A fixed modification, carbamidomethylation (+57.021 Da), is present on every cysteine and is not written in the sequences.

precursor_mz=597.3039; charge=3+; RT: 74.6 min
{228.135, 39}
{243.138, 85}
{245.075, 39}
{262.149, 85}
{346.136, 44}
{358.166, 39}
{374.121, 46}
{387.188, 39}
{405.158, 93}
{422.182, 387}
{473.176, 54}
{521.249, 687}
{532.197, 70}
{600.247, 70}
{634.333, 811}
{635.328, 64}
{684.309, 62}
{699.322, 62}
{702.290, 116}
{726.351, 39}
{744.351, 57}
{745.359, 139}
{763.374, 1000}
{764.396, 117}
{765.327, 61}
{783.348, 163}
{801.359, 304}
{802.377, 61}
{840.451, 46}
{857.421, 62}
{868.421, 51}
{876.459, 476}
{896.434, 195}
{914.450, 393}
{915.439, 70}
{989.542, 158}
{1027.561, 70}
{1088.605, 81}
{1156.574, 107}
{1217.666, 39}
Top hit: GLGTDEEVLIEIVCSR [0.99]
Formula: C75H128N20O28S; Error: -1.6 ppm; Bond coverage: 10 of 15; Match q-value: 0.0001; Observed mass: 1788.890 Da
Labelled peaks:
- y2, 262.149
- y3, 422.182
- y4, 521.249
- y5, 634.333
- y6, 763.374
- y7, 876.459
- y8, 989.542
- y9, 1088.605
- y10, 1217.666
- b3, 228.135
- b7, 702.290
- b8, 801.359
- b9, 914.450
- b11, 1156.574
- y3-NH3, 405.158
- y6-H2O, 745.359
- b8-H2O, 783.348
- b9-H2O, 896.434
- int. DE, 245.075
- int. DEE, 374.121
- int. LGTD, 387.188

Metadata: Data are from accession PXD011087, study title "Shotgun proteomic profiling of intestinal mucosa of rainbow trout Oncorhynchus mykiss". The sample analysed here came from Oncorhynchus mykiss. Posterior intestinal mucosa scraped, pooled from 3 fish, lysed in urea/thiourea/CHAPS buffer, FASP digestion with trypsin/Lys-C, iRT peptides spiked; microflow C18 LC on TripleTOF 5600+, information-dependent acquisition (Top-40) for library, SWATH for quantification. Sample details: material: posterior intestinal mucosa; treatment: Yersinia ruckeri biotype 1 (CSF007-82) bath exposure; time: 3 days post exposure; extract: FASP tryptic digest. Digestion protease: trypsin. Measurements were performed with TripleTOF 5600 as the instrument.